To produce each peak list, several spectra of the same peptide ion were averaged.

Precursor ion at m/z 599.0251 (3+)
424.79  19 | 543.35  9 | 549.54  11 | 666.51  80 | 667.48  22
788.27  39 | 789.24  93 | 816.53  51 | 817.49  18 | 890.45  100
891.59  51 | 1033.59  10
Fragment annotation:
666.51  y4
816.53  b5
424.79  y6-H2O²⁺
817.49  b5 iso1
Best match: [iTRAQ8plex]-GLIPMLAEGSAK[iTRAQ8plex] (uncertain, 60%)

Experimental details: Sample source (organism): Arabidopsis thaliana. MS2 fragmentation method: CID. Fragment tolerance: 0.5 m/z.